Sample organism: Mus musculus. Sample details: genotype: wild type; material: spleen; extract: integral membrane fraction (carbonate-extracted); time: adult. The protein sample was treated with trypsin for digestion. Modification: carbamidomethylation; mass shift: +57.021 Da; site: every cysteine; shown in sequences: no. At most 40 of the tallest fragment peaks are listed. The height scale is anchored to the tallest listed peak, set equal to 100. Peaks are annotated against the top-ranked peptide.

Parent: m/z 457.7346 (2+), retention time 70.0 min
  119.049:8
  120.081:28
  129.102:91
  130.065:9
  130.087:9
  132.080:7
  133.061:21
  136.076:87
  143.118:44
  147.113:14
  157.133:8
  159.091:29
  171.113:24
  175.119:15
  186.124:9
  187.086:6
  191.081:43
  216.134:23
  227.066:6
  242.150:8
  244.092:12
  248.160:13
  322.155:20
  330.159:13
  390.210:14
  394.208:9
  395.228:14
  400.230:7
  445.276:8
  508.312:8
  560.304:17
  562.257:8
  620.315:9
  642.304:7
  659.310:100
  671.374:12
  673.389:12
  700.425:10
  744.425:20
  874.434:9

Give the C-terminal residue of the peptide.
That is lysine (K).

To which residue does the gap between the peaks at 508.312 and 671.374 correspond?
Delta = 163.062; match: tyrosine (Y) (residue mass 163.063).

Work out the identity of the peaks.
147.113 → y1 +K
248.160 → y2 +T
395.228 → y3 +F
508.312 → y4 +L
671.374 → y5 +Y
244.092 → b2 +DQ
129.102 → y1-H2O
130.087 → y1-NH3
227.066 → b2-NH3
120.081 → F immonium
136.076 → Y immonium

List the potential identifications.
DQYLFTK (secure, 99%)
Probable second peptide in the scan: YWFSKPGDQSR (3+), giving y1 175.119, y3 390.210, y5 562.257, y6 659.310, y8 874.434